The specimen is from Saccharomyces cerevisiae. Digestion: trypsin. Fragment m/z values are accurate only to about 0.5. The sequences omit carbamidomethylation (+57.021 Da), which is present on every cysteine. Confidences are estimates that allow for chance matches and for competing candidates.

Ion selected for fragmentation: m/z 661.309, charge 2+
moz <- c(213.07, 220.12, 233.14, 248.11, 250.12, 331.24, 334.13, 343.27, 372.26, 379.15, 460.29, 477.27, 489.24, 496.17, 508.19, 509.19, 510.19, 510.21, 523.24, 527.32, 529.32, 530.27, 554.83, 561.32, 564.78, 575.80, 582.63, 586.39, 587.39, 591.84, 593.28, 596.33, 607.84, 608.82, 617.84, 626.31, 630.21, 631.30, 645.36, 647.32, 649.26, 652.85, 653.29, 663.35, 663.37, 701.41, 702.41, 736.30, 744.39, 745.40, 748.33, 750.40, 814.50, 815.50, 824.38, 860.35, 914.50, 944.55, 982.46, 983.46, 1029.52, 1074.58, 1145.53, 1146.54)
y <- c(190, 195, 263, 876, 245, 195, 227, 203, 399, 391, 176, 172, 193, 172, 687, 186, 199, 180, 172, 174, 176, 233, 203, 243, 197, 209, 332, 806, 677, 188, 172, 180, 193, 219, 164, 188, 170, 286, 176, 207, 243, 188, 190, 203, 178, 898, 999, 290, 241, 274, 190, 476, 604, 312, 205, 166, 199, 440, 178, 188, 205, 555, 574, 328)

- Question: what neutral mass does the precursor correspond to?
  In daltons, 1320.603, from (m/z − 1.00728) × 2.

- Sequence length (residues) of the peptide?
  Residue count: 12.

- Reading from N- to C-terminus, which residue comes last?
  The residue is lysine (K).

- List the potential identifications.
  SCMEIDPSAALK - 99%

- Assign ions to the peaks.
  220.12  a2
248.11  b2
331.24  y3
379.15  b3
489.24  y5
508.19  b4
509.19  b4 13C
586.39  y6
593.28  a5
617.84  y11++
701.41  y7
736.30  b6
814.50  y8
815.50  y8 13C
1074.58  y10

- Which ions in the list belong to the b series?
  b2, b3, b4 and b6.

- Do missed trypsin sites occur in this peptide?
  Missed sites: 0.